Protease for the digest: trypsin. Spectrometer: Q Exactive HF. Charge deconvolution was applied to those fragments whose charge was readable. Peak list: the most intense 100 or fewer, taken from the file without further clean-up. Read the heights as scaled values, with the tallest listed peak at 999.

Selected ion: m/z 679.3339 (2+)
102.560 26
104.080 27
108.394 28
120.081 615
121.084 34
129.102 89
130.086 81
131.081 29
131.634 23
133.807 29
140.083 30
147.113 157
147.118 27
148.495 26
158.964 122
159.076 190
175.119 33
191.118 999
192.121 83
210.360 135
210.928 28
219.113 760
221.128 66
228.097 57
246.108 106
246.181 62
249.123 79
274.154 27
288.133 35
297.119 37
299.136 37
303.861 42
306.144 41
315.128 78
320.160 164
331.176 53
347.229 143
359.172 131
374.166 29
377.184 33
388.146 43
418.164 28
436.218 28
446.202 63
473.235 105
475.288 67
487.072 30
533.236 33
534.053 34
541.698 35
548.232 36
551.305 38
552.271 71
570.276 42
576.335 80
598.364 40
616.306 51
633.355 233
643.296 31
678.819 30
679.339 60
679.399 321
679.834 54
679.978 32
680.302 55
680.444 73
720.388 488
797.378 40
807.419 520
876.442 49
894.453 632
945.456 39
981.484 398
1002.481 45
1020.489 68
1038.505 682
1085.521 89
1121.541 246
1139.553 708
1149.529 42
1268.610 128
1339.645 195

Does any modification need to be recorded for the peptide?
Negative.

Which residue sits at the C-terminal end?
K, lysine.

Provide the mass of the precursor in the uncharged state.
1356.653 Da, obtained as 2 × (m/z − 1.00728).

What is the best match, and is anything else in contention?
1. AFTGSSSSGTQTVK: 0.99

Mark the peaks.
m/z 120.081: imm. F
m/z 121.084: imm. F isotope
m/z 129.102: y1-H2O
m/z 130.086: y1-NH3
m/z 131.081: internal TG-CO
m/z 147.113: y1
m/z 159.076: internal TG
m/z 191.118: a2
m/z 192.121: a2 isotope
m/z 219.113: b2
m/z 221.128: internal FT-CO
m/z 228.097: internal TGS-H2O
m/z 246.108: internal TGS
m/z 246.181: y2
m/z 249.123: internal FT
m/z 288.133: internal FTG-H2O
m/z 306.144: internal FTG
m/z 320.160: b3
m/z 347.229: y3
m/z 359.172: b4-H2O
m/z 374.166: internal SGTQ
m/z 377.184: b4
m/z 446.202: b5-H2O
m/z 475.288: y4
m/z 533.236: b6-H2O
m/z 570.276: y12 2+
m/z 576.335: y5
m/z 633.355: y6
m/z 720.388: y7
m/z 807.419: y8
m/z 876.442: y9-H2O
m/z 894.453: y9
m/z 981.484: y10
m/z 1020.489: y11-H2O
m/z 1038.505: y11
m/z 1121.541: y12-H2O
m/z 1139.553: y12
m/z 1268.610: y13-H2O

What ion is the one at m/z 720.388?
m/z 720.388: y7, the last 7 residues (SGTQTVK), charge 1+.

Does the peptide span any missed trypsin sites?
None.

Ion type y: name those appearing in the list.
y1, y2, y3, y4, y5, y6, y7, y8, y9, y10, y11 and y12.